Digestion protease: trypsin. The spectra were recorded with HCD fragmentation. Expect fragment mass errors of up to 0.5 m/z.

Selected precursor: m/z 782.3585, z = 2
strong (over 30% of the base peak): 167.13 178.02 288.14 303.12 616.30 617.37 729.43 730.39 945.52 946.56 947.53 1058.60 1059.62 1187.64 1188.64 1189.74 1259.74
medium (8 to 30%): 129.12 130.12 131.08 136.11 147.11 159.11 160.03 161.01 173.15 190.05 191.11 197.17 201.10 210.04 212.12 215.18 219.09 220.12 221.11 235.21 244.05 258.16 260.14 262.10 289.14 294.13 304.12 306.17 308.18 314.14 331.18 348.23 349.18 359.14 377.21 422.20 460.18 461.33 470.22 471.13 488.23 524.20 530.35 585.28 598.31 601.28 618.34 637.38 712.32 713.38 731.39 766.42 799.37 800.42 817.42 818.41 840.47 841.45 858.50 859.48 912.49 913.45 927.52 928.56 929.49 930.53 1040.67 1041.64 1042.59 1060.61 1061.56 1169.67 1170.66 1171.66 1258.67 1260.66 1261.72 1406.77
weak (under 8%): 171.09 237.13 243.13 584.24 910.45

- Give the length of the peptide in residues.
  It contains 13 residues.

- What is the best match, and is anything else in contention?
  {"GTFAELSELH[Carbamidomethyl]C[Carbamidomethyl]DK": 0.90}

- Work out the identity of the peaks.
  131.08 -> a2; 147.11 -> y1; 159.11 -> b2; 262.10 -> y2; 288.14 -> b3-H2O; 306.17 -> b3; 377.21 -> b4; 422.20 -> y3; 488.23 -> b5-H2O; 598.31 -> y4-H2O; 616.30 -> y4; 729.43 -> y5; 817.42 -> b8-H2O; 840.47 -> y6-H2O; 841.45 -> y6-NH3; 858.50 -> y6; 927.52 -> y7-H2O; 930.53 -> b9-H2O; 945.52 -> y7; 1058.60 -> y8; 1187.64 -> y9; 1258.67 -> y10

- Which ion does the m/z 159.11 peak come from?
  m/z 159.11 is b2: the first 2 residues (GT), charge 1+.

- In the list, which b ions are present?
  b2, b3 and b4.